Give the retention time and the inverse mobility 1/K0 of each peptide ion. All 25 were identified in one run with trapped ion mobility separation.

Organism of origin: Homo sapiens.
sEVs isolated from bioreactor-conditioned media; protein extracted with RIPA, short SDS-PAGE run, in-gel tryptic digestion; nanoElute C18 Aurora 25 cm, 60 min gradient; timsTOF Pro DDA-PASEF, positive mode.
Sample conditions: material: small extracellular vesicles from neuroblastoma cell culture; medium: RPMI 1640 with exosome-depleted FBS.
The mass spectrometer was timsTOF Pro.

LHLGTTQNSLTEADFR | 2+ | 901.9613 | 28.5 min | 1.117
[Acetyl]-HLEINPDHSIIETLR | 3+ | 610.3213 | 37.0 min | 0.877
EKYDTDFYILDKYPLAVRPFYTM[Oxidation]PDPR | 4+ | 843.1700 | 45.6 min | 1.089
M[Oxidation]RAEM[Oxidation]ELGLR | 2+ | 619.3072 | 13.7 min | 0.938
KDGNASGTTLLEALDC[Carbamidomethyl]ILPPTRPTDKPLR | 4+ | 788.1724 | 46.5 min | 1.001
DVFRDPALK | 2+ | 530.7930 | 22.1 min | 0.848
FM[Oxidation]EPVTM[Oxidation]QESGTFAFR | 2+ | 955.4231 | 33.3 min | 1.126
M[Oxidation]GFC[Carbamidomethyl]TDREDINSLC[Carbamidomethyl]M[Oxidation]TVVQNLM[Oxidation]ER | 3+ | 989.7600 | 43.6 min | 1.011
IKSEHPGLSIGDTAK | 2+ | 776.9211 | 13.7 min | 1.058
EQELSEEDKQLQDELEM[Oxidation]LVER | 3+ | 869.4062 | 49.9 min | 0.948
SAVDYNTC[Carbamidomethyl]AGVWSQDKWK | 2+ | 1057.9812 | 29.5 min | 1.187
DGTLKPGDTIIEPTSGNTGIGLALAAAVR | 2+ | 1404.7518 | 47.8 min | 1.387
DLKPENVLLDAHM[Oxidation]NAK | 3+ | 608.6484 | 25.5 min | 0.916
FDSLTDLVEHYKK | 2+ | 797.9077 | 33.4 min | 1.061
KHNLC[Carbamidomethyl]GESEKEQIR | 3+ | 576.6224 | 7.8 min | 0.833
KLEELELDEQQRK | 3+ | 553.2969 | 16.4 min | 0.859
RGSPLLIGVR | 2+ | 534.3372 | 22.5 min | 0.876
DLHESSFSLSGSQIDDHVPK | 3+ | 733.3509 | 29.4 min | 1.036
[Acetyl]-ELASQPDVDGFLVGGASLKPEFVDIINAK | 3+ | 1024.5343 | 57.0 min | 1.056
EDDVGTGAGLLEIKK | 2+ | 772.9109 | 27.4 min | 1.040
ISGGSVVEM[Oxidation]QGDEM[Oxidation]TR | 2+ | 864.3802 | 15.2 min | 1.026
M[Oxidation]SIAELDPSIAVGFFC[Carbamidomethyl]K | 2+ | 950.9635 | 52.0 min | 1.150
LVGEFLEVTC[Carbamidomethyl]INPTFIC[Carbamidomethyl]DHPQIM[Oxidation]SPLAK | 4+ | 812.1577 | 52.1 min | 1.034
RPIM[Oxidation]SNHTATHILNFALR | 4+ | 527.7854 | 25.0 min | 0.865
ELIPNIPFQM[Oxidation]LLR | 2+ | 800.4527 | 54.5 min | 1.065